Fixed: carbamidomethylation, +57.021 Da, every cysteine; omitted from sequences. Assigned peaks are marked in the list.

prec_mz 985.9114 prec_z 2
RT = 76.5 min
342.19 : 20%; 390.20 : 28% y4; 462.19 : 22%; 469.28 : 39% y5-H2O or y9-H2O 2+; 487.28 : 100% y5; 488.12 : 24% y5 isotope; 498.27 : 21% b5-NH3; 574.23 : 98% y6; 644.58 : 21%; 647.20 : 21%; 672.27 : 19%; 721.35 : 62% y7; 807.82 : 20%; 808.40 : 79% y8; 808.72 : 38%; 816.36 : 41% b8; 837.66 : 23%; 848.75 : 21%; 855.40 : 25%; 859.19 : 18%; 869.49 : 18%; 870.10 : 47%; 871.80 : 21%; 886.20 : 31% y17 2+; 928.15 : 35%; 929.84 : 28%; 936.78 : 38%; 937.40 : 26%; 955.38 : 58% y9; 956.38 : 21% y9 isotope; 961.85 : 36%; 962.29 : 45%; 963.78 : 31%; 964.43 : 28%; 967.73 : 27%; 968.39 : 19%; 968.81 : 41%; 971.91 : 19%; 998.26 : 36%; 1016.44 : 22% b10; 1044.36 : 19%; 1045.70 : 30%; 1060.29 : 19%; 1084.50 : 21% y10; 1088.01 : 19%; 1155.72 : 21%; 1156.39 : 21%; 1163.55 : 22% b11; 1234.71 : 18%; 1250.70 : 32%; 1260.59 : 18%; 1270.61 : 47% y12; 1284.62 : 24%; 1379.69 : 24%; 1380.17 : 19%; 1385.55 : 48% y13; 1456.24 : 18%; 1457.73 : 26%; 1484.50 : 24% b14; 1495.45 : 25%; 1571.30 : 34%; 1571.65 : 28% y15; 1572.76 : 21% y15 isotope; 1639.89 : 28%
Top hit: EAAQDADDAEFSFSPGGEK
Match confidence: almost certain
PTMs: none; Chemical formula: C83H119N21O35; Mass error: -4.8 ppm; Explained intensity: 42%; Residues whose order the peaks leave open: E1-A2, A3-Q4, D5-A6, G16-K19

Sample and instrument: The sample originates from Prymnesium parvum. Sample conditions: strain: 12B1; material: lyophilized cell pellet; extract: tryptic peptides (urea/SDS lysate). Cleaved with trypsin. Instrument = Orbitrap Fusion; fragmentation = CID. Fragment m/z values are accurate only to about 0.5.